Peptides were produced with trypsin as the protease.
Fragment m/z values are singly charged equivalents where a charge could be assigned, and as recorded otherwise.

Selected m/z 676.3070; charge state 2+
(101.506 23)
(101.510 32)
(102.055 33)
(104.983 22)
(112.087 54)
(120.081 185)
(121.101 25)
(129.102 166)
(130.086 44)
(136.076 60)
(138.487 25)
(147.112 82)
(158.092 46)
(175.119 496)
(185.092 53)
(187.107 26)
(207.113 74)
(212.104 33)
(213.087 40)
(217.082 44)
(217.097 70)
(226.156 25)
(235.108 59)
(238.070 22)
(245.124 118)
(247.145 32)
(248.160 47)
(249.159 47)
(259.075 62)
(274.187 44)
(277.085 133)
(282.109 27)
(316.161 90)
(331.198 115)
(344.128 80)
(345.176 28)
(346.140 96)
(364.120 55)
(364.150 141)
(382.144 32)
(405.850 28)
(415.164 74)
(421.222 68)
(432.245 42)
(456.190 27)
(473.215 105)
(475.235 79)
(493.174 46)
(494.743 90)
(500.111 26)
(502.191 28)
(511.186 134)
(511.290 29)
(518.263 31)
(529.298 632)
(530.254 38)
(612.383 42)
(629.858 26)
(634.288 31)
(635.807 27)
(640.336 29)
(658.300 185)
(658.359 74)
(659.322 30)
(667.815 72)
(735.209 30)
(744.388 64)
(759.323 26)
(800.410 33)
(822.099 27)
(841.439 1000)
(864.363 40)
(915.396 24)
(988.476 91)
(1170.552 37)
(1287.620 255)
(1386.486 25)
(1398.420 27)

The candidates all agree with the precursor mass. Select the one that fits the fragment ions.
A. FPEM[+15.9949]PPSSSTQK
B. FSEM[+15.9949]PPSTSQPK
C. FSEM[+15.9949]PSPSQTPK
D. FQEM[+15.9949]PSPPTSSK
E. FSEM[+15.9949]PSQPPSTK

Best fit: E

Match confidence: good
Labelled peaks: 841.439 [y8], 529.298 [y5], 120.081 [imm(F)], 129.102 [y1-H2O], 364.150 [b3], 511.186 [b4], 277.085 [internal-EM[+15.9949]], 346.140 [b3-H2O], 988.476 [y9], 494.743 [y9++], 147.112 [y1], 207.113 [a2], 217.097 [b2-H2O], 421.222 [y8++], 744.388 [y7], 259.075 [internal-EM[+15.9949]-H2O], 235.108 [b2], 185.092 [internal-PS], 248.160 [y2], 493.174 [b4-H2O], 130.086 [y1-NH3], 217.082 [internal-SE], 432.245 [y4], 102.055 [imm(E)], 640.336 [y6-NH3], 511.290 [y5-H2O]